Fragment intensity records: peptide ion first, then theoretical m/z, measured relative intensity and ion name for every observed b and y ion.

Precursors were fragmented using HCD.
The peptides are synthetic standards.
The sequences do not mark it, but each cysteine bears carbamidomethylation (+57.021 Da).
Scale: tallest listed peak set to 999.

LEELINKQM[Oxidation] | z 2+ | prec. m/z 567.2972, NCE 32
243.134:999 b2
372.177:610 b3
536.250:605 y4
649.334:408 y5
422.207:258 y3
891.460:212 y7
166.053:206 y1
762.418:184 y6
485.261:176 b4
294.112:158 y2
598.345:69 b5
1020.503:49 y8
968.541:42 b8
325.171:23 y5²⁺
381.713:8 y6²⁺
840.483:6 b7
446.234:6 y7²⁺

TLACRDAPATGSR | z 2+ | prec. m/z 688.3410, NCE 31
659.347:999 y7
717.335:907 b6
588.310:426 y6
774.374:294 y8
215.139:281 b2
175.119:273 y1
788.372:235 b7
956.462:129 b9
1201.563:123 b12
581.275:101 y11²⁺
602.308:100 b5
1057.510:94 b10
465.741:73 y9²⁺
637.817:67 y12²⁺
286.176:65 b3
1114.531:63 b11
319.172:58 y3
545.757:53 y10²⁺
420.220:43 y4
491.257:34 y5
557.769:26 b11²⁺
262.151:17 y2

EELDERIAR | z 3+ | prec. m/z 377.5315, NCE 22
380.209:999 y6²⁺
436.751:697 y7²⁺
322.696:591 y5²⁺
501.272:62 y8²⁺
258.174:55 y4²⁺
359.240:17 y3
246.156:17 y2
259.092:16 b2
175.119:11 y1
487.203:2 b4
180.124:1 y3²⁺

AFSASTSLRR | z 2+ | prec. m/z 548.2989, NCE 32
175.119:999 y1
219.113:768 b2
439.246:744 y8²⁺
512.780:555 y9²⁺
921.479:521 b9
877.485:426 y8
306.145:324 b3
719.416:264 y6
395.730:242 y7²⁺
790.453:198 y7
632.384:132 y5
360.212:67 y6²⁺
531.336:59 y4
316.696:58 y5²⁺
331.220:53 y2
444.304:50 y3
377.182:38 b4
464.214:34 b5

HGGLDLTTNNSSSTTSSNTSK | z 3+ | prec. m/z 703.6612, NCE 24
555.762:999 b11²⁺
999.459:827 y10
912.427:805 y9
724.347:694 y7
825.395:586 y8
694.352:579 b7
623.299:567 y6
512.246:564 b10²⁺
593.304:512 b6
1086.491:381 y11
909.442:337 b9
795.400:308 b8
536.267:258 y5
480.220:186 b5
1023.485:174 b10
1200.534:134 y12
347.680:120 b7²⁺
234.145:119 y2
708.316:111 y14²⁺
1110.517:109 b11
449.235:99 y4
1314.577:74 y13
335.193:73 y3
657.792:67 y13²⁺
147.113:66 y1
413.201:66 y8²⁺
195.088:63 b2
543.749:53 y11²⁺
1197.549:45 b12
693.318:44 b14²⁺
1284.582:36 b13
600.771:36 y12²⁺
365.193:35 b4
398.203:32 b8²⁺
599.278:30 b12²⁺
455.225:28 b9²⁺
456.717:26 y9²⁺

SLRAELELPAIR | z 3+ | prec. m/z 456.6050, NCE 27
456.293:999 y4
799.431:560 b7
228.650:335 y4²⁺
670.388:127 b6
557.304:107 b5
569.377:101 y5
912.515:97 b8
359.240:84 y3
175.119:38 y1
698.420:37 y6
400.219:37 b7²⁺
285.192:29 y5²⁺
288.203:23 y2
335.698:18 b6²⁺
584.346:14 y10²⁺
279.156:11 b5²⁺
357.224:8 b3
201.123:8 b2
505.287:5 b9²⁺
428.262:5 b4